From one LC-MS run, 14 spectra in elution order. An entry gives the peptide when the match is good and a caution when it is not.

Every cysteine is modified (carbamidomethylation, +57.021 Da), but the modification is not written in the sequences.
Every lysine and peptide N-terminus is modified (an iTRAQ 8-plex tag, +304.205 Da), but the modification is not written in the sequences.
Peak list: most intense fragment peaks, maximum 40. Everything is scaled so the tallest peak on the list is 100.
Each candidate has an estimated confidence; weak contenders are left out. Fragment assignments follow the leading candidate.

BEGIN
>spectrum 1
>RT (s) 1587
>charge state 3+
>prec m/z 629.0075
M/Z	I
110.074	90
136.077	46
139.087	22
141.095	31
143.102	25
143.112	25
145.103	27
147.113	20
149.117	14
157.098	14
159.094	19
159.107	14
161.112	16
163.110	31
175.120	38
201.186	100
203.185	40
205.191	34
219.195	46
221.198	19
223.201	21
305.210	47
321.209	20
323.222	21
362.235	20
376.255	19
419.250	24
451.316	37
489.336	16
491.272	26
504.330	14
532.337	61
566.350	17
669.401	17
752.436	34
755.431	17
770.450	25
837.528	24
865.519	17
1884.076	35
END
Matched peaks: 175.120 = y1 | 376.255 = b1 | 489.336 = b2 | 755.431 = b4 | 110.074 = imm. H | 305.210 = intact tag
Best candidate: AIHEVFEVGVTSHR - low, 60%; else ARARPQGGCAPARGR - very low, 5%; else other - very low, 35%

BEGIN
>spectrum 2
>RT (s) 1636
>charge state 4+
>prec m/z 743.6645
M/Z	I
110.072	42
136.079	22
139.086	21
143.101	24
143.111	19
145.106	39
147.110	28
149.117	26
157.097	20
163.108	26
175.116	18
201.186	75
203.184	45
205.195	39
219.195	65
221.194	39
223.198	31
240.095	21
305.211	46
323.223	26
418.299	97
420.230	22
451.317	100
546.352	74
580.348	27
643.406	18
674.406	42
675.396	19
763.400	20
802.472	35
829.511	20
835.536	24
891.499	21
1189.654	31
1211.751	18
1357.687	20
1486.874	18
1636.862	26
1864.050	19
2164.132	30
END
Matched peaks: 451.317 = y1 | 418.299 = b1 | 546.352 = b2 | 674.406 = b3 | 802.472 = b4 | 1189.654 = b8 | 305.211 = intact tag
Best candidate: LQQQSTQAAQELEAEKEK - fairly high, 90%
Calculated mass: 2970.6390 Da | Error: -3.4 ppm | Explained intensity: 31%

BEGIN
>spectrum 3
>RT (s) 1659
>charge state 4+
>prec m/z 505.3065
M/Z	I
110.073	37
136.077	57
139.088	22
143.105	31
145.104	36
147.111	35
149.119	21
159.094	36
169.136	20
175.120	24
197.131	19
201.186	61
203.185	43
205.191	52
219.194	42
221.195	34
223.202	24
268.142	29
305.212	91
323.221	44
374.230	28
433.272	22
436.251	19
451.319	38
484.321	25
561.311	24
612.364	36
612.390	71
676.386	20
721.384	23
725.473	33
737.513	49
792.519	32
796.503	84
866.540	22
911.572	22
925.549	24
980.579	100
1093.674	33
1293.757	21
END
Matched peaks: none made
Best candidate: no reliable match

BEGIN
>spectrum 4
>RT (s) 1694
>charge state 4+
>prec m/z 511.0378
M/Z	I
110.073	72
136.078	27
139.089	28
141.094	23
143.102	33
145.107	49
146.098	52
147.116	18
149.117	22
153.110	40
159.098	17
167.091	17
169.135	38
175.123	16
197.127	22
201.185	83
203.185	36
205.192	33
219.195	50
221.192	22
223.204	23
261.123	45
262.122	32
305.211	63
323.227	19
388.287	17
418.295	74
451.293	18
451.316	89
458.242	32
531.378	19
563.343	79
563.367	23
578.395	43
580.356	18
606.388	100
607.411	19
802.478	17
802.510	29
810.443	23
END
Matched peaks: none made
Best candidate: unassigned

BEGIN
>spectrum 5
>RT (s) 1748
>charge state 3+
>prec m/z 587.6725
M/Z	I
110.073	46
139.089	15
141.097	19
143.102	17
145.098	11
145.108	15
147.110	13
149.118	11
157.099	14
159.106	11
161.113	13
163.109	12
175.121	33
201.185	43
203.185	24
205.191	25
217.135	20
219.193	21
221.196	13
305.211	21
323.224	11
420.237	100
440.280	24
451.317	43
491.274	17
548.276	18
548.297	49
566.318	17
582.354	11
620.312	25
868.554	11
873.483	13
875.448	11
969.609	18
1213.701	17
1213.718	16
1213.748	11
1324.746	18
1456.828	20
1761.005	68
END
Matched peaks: none made
Best candidate: no reliable match

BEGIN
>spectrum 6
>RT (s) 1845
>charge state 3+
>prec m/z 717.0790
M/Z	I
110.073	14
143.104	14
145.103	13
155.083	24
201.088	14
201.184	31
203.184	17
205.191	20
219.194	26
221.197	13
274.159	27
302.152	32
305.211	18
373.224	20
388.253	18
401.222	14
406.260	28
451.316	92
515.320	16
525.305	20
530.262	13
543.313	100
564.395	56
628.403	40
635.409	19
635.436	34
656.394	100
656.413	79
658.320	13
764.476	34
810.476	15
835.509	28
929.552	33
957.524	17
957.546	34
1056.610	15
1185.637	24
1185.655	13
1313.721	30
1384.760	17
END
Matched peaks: none made
Best candidate: no peptide assigned

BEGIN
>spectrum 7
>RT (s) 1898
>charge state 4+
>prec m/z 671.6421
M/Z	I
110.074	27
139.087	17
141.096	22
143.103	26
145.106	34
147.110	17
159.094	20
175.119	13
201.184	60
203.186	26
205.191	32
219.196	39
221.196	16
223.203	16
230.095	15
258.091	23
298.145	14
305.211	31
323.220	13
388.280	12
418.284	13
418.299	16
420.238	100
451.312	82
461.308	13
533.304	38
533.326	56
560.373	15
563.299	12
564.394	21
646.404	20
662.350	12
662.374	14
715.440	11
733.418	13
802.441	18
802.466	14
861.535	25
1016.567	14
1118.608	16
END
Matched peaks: 451.312 = y1 | 564.394 = y2 | 861.535 = y5 | 1118.608 = y7 | 420.238 = b1 | 533.326 = b2 | 646.404 = b3 | 715.440 = b4-H2O | 802.466 = b5-H2O | 1016.567 = b13-NH3++ | 305.211 = intact tag
Best candidate: DILSSITVKPCPEAIK - fairly high, 90%
Calculated mass: 2682.5758 Da | Error: -13.6 ppm | Explained intensity: 39%

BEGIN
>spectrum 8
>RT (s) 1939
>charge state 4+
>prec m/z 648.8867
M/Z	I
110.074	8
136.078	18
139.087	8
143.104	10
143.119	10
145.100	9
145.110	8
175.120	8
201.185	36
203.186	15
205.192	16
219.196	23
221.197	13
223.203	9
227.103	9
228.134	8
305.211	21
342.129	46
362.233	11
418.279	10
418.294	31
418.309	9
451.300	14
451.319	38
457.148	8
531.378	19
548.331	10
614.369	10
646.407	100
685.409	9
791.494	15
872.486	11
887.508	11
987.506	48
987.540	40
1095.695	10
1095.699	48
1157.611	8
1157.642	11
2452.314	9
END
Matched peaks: 451.319 = y1 | 1095.699 = y4 | 418.294 = b1 | 531.378 = b2 | 646.407 = b3 | 987.540 = b6 | 1157.642 = b8 | 342.129 = int DPE | 305.211 = intact tag
Best candidate: LLDPEDVAVQLPDKK - high, 98%
Calculated mass: 2591.5302 Da | Error: -4.8 ppm | Explained intensity: 47%

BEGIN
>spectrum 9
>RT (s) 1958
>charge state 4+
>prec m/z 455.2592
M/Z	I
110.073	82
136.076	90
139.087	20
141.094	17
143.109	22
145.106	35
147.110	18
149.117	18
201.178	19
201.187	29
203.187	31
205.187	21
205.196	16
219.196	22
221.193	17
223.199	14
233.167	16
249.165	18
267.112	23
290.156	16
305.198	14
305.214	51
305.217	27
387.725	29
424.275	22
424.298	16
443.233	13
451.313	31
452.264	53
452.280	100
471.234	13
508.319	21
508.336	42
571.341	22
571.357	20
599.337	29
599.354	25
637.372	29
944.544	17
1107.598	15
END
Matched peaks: 451.313 = y1 | 508.336 = y2 | 637.372 = y3 | 387.725 = y4++ | 110.073 = imm. H | 136.076 = imm. Y | 305.214 = intact tag
Best candidate: GIYSRYHEGK - very low, 35%; else other - medium, 65%

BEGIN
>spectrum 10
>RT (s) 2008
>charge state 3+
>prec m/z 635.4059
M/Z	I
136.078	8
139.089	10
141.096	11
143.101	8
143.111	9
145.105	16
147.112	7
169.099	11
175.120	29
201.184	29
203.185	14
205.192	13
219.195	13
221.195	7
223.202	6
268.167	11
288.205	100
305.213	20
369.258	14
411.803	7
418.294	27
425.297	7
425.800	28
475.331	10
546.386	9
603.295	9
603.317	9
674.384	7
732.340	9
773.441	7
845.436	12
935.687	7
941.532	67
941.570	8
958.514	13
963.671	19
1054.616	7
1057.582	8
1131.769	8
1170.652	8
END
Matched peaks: 175.120 = y1 | 288.205 = y2 | 674.384 = y6 | 773.441 = y7 | 941.532 = y9 | 1054.616 = y10 | 418.294 = b1 | 425.800 = b2++ | 963.671 = b3 | 1131.769 = b5 | 935.687 = a3 | 546.386 = int KL | 305.213 = intact tag
Best candidate: LKLPAVVTADLR - high, 99%
Calculated mass: 1903.2080 Da | Error: -6.4 ppm | Explained intensity: 54%

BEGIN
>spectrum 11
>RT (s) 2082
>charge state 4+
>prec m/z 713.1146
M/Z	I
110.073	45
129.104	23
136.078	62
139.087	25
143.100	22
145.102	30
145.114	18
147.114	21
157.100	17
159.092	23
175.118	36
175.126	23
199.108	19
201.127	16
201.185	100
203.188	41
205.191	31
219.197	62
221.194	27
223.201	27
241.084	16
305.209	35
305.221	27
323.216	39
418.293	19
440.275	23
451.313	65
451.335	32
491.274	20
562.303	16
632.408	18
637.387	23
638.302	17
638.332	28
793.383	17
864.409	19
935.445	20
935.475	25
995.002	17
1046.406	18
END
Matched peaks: 451.313 = y1 | 110.073 = imm. H | 136.078 = imm. Y
Best candidate: NLYHSEAFSINFRDAEEAK - low, 45%; else MPDPDFTVNDVKM[Oxidation]CVGSRR as its M+1 isotope - very low, 5%; else other - low, 50%

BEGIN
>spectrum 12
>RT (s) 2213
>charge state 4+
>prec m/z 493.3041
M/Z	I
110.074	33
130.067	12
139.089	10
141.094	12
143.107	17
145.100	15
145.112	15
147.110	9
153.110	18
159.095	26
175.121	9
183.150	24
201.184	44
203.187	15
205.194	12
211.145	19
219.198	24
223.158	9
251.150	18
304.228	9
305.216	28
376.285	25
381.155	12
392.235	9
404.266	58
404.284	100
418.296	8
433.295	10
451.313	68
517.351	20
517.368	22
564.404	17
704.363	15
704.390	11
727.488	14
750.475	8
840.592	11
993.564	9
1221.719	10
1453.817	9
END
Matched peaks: 451.313 = y1 | 1453.817 = y10 | 418.296 = b1 | 517.368 = b2 | 727.488 = b4 | 110.074 = imm. H
Best candidate: LVPLNQNHLVSK - fairly high, 90%
Calculated mass: 1969.1934 Da | Error: -3.1 ppm | Explained intensity: 19%

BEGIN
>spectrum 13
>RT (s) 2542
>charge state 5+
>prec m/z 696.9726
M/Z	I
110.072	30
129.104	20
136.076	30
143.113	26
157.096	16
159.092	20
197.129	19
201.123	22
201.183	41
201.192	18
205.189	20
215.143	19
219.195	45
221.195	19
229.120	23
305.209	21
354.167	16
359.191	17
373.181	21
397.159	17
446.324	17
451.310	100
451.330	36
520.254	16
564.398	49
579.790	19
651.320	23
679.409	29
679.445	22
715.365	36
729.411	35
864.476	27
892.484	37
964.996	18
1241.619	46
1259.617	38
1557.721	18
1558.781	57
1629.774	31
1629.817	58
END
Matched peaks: 451.310 = y1 | 564.398 = y2 | 729.411 = b4 | 892.484 = b5 | 579.790 = b7++ | 1259.617 = b8 | 715.365 = b10++ | 1558.781 = b11 | 520.254 = b11+++ | 1629.817 = b12 | 1241.619 = b8-H2O | 864.476 = a5 | 157.096 = int GV | 201.123 = int IS | 110.072 = imm. H | 136.076 = imm. Y | 305.209 = intact tag
Best candidate: SISHYHETLGEALQGVELEFSGLDIK - fairly high, 90%
Calculated mass: 3479.8398 Da | Error: -3.8 ppm | Explained intensity: 54%

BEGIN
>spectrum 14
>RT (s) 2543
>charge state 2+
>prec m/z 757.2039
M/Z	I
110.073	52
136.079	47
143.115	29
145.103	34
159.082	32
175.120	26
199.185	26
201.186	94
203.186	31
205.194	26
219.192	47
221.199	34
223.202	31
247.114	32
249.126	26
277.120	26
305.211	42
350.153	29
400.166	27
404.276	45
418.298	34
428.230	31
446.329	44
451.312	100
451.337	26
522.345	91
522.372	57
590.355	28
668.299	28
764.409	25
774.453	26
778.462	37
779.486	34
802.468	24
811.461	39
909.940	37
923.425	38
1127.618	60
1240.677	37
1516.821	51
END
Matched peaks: none made
Best candidate: none found

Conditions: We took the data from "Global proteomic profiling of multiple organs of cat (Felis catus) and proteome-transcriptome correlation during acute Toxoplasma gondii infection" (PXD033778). The sample was prepared from Felis catus. For digestion, trypsin was used. Spectra were acquired on TripleTOF 5600.